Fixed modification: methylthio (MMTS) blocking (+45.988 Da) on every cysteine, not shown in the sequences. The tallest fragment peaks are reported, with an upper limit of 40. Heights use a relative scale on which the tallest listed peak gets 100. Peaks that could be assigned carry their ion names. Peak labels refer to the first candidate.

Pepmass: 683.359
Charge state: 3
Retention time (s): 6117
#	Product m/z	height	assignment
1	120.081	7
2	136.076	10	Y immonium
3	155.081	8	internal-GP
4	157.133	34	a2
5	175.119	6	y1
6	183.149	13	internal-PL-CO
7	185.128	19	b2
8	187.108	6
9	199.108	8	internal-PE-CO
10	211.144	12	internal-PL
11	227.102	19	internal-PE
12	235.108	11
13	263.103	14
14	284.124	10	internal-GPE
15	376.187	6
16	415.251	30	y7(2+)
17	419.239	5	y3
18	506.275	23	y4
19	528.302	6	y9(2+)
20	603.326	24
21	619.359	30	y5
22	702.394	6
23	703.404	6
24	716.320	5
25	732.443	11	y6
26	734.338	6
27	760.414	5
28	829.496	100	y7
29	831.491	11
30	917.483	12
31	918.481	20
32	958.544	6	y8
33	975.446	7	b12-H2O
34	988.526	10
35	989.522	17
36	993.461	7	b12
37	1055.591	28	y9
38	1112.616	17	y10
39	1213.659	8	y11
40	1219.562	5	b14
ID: ALGGASGGYTTGPEPLISLMR
Conf.: 0.99
Mods: none | Backbone bonds with an ion: 11 of 20 | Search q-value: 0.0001 | From protein: Glycine C-acetyltransferase (Gcat, A0A0G2K2Q2) | Protein positions: 263-283 | Neutral mass: 2047.055 Da

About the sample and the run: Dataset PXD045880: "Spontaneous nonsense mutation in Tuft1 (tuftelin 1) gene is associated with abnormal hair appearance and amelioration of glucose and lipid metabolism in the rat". Sampled organism(s): Rattus norvegicus. Protein cleavage by trypsin. The peptide ions were fragmented by HCD; the mass spectrometer was Orbitrap Exploris 480.